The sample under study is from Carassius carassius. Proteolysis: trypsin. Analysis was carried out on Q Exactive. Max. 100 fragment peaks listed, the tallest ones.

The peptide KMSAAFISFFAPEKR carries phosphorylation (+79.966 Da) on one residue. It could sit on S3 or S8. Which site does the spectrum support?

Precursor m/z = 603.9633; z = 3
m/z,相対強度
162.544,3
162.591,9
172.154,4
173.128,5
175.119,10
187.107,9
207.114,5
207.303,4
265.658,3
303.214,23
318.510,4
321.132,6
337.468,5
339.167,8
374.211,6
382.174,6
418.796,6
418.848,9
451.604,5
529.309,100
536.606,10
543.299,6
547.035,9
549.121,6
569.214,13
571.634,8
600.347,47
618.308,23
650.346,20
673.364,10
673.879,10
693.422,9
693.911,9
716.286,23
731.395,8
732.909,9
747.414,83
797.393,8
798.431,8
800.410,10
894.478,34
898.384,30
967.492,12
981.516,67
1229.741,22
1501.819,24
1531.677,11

On the basis of b5 at 569.214, b6 at 716.286 and y8 at 981.516, the site that fits is S3, not S8. Answer: S3 (KMS(+79.97)AAFISFFAPEKR).

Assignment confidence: 0.99
Assignments: 175.119 = y1 | 303.214 = y2 | 529.309 = y4 | 600.347 = y5 | 747.414 = y6 | 374.211 = y6^2+ | 894.478 = y7 | 981.516 = y8 | 569.214 = b5 | 716.286 = b6 | 618.308 = b6-H3PO4 | 731.395 = b7-H3PO4 | 898.384 = b8-H2O | 382.174 = SFF internal